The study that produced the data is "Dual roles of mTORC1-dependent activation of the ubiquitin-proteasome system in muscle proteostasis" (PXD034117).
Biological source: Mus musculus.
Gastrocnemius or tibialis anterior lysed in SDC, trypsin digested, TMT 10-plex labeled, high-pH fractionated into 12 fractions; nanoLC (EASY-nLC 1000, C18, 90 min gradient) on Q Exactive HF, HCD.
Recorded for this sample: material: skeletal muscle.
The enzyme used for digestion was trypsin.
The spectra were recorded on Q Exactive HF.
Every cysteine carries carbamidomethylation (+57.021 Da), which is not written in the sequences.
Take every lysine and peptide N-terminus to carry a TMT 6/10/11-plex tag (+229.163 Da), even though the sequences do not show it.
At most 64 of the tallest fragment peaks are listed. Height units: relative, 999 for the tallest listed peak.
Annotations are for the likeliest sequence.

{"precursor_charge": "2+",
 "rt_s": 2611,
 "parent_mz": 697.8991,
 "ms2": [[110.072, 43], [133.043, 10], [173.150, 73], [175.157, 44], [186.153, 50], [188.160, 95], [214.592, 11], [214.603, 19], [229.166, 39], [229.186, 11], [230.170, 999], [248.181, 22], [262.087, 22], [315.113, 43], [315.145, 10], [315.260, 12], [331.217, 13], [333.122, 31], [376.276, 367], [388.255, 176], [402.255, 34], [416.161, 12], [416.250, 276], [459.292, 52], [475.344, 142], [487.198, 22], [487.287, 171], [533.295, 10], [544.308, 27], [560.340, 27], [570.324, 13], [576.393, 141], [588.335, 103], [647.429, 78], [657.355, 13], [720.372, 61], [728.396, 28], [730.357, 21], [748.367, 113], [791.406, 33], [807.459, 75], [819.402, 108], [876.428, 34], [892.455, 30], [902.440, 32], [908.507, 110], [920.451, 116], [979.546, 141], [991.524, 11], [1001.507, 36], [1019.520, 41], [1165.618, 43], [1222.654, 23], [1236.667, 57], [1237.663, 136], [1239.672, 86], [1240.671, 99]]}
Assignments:
133.043  immonium C(cam)
230.170  intact tag
262.087  int(TC)
315.113  int(ATC-H2O)
333.122  int(ATC)
376.276  y1
388.255  a1
416.250  b1
459.292  a2
475.344  y2
487.287  b2
560.340  a3
570.324  b3-H2O
576.393  y3
588.335  b3
647.429  y4
720.372  a4
730.357  b4-H2O
748.367  b4
791.406  a5
807.459  y5
819.402  b5
892.455  a6
902.440  b6-H2O
908.507  y6
920.451  b6
979.546  y7
991.524  a7
1001.507  b7-H2O
1019.520  b7
Interpretation: WATCATVK (confidence 99%)
Modified residues: only the fixed ones; Bonds covered: 7 of 7; Species: Mus musculus; Precursor neutral mass: 1393.784 Da; Order not shown by the fragments: none